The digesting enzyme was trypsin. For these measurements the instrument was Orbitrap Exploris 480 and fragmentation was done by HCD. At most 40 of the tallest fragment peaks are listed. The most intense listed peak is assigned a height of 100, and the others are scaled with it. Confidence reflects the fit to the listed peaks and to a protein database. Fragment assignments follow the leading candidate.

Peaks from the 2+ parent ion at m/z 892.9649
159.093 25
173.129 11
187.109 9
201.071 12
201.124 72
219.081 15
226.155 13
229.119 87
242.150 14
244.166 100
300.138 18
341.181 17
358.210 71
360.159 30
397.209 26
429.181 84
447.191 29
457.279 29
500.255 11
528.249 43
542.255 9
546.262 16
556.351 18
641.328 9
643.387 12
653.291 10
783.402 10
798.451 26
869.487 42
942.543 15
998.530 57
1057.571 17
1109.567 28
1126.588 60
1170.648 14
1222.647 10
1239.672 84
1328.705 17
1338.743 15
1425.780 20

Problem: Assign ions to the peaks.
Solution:
- y2 +PK, 244.17
- y3 +N, 358.21
- y4 +V, 457.28
- y5 +V, 556.35
- y7 +NQ, 798.45
- y8 +A, 869.49
- y9 +E, 998.53
- y10 +Q, 1126.59
- y11 +L, 1239.67
- y12 +V, 1338.74
- y13 +S, 1425.78
- b2 +DL, 229.12
- b3 +M, 360.16
- b4 +S, 447.19
- b5 +V, 546.26
- y2-H2O, 226.16
- y3-NH3, 341.18
- y10-NH3, 1109.57
- y11-NH3, 1222.65
- b4-H2O, 429.18
- b5-H2O, 528.25
- a2, 201.12
- internal SV, 187.11
- internal MS-H2O, 201.07
- internal MS, 219.08
- internal LQ, 242.15

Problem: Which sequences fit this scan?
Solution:
  DLMSVLQEANQVVNPK, 99%

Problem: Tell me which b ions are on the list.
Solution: b2, b3, b4 and b5.

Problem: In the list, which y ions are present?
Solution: y2, y3, y4, y5, y7, y8, y9, y10, y11, y12 and y13.

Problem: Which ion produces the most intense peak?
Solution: m/z 244.166 is assigned as y2, that is, the last 2 residues (PK), charge 1+.

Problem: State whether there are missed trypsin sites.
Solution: None present.